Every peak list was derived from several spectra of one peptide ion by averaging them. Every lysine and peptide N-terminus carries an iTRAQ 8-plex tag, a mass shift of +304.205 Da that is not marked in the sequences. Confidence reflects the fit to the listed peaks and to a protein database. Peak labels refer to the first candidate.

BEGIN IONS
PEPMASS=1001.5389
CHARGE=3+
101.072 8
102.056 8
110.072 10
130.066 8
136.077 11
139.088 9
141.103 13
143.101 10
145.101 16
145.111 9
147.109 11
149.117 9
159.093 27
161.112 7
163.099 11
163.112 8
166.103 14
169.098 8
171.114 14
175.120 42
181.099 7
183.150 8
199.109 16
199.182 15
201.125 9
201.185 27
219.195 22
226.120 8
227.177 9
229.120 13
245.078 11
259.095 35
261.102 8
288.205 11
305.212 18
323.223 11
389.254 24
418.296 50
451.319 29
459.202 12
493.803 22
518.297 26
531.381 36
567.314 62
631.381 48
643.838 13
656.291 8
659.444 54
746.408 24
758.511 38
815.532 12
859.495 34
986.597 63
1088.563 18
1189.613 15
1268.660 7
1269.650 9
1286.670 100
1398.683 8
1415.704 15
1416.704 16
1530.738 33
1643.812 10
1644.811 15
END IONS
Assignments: y1 +R = 175.120 | y2 +L = 288.205 | y3 +T = 389.254 | y4 +E = 518.297 | y5 +I = 631.381 | y6 +D = 746.408 | y7 +L = 859.495 | y9 +ND = 1088.563 | y10 +T = 1189.613 | y11 +P = 1286.670 | y11++ = 643.838 | y12 +E = 1415.704 | y13 +D = 1530.738 | y14 +L = 1643.812 | b1 +L = 418.296 | b2 +L = 531.381 | b3 +Q = 659.444 | b4 +V = 758.511 | b5 +G = 815.532 | b7 +GN = 986.597 | y11-H2O = 1268.660 | y11-NH3 = 1269.650 | y12-NH3 = 1398.683 | PT-CO internal = 171.114 | PT-H2O internal = 181.099 | PT internal = 199.109 | LL-CO internal = 199.182 | LD-CO internal = 201.125 | LL internal = 227.177 | LD internal = 229.120 | DE internal = 245.078 | PTNDLD internal = 656.291 | immonium Q = 101.072 | immonium E = 102.056 | whole tag = 305.212 | y12 isotope = 1416.704 | y14 isotope = 1644.811
Suggested sequence: LLQVGGNM[Oxidation]LLLDEPTNDLDIETLR (99%)
PTMs: oxidation on M8
Elemental formula: C123[13C]7H220N33[15N]O44S
Monoisotopic mass: 3001.5949 Da
Share of listed intensity explained: 67%
Bonds covered: 19 of 23
Protein: Energy-dependent translational throttle protein EttA (ettA, P0A9W3)
Species: Escherichia coli

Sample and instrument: In terms of species, the sample is from Escherichia coli. Which fragmentation method? HCD.